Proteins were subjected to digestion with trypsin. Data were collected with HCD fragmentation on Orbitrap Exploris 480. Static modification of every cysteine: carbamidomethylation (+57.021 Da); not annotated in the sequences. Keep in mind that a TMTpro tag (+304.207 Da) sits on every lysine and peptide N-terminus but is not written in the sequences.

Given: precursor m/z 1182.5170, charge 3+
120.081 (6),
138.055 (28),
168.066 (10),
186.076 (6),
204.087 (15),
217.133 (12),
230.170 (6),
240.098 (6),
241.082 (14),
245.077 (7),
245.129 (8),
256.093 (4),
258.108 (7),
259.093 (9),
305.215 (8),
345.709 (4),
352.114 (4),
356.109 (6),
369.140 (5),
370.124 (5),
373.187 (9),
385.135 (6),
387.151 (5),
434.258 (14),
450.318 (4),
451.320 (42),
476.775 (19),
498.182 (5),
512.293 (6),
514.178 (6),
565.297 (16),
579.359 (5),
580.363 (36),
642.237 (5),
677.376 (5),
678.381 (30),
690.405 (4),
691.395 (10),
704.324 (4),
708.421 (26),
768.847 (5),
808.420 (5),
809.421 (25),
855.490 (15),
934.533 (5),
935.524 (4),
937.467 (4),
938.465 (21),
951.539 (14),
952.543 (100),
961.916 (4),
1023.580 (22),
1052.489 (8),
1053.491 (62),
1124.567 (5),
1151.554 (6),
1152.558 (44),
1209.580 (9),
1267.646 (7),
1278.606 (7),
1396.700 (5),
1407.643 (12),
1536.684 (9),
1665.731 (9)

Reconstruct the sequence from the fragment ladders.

The precursor sits at m/z 1182.5170 with charge 3+, so the neutral mass is 3544.529 Da.

y series, read from the C-terminus, beginning at water plus a proton (19.018):
y1 451.320: +432.302 = K(+304.21)
y2 580.363: +129.043 = E
y3 708.421: +128.058 = Q
y4 855.490: +147.069 = F
y5 952.543: +97.053 = P
y6 1023.580: +71.037 = A
y8 1267.646: +244.066 = a gap that could be D + E
y9 1396.700: +129.054 = E
Last y -> MH+ (whole peptide): 2148.84 = a stretch that the mass alone does not identify

b-ion ladder, read starting at the N-terminus, from a single proton (1.007):
b1 434.258: +433.251 = E with the terminal +304.21
b2 565.297: +131.039 = M
b3 678.381: +113.084 = L/I
b4 809.421: +131.040 = M
b5 938.465: +129.044 = E
b6 1053.491: +115.026 = D
b7 1152.558: +99.067 = V
b8 1209.580: +57.022 = G

Given the precursor mass, the b ion at 1209.580 and the y ion at 1396.700 break bonds that are 940.26 apart: a stretch that the mass alone does not identify

Putting the steps together: EMLMEDVG<gap 940.26>E<gap 244.066>APFQEK. This is not a full sequence. L stands for leucine or isoleucine, which have the same mass.

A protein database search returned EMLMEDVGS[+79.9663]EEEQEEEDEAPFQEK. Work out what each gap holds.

940.26 = S[+79.9663]EEEQEE (calculated 940.270)
244.066 = DE (calculated 244.070)
Peptide mass: 3544.528 Da (calculated).

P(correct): 99%
Assignments: 120.081: imm(F) | 217.133: int PF-CO | 240.098: int EQ-H2O | 241.082: int EE-H2O | 245.077: int ED | 245.129: int PF | 258.108: int EQ | 259.093: int EE | 305.215: intact tag | 345.709: y3-H2O++ | 369.140: int EEQ-H2O | 373.187: int PFQ | 387.151: int EEQ | 434.258: b1+ | 451.320: y1+ | 476.775: y5++ | 512.293: y6++ | 565.297: b2+ | 580.363: y2+ | 678.381: b3+ | 690.405: y3-H2O+ | 691.395: y3-NH3+ | 708.421: y3+ | 809.421: b4+ | 855.490: y4+ | 934.533: y5-H2O+ | 935.524: y5-NH3+ | 938.465: b5+ | 952.543: y5+ | 1023.580: y6+ | 1053.491: b6+ | 1124.567: a7+ | 1152.558: b7+ | 1209.580: b8+ | 1267.646: y8+ | 1278.606: b9-H3PO4+ | 1396.700: y9+ | 1407.643: b10-H3PO4+ | 1536.684: b11-H3PO4+ | 1665.731: b12-H3PO4+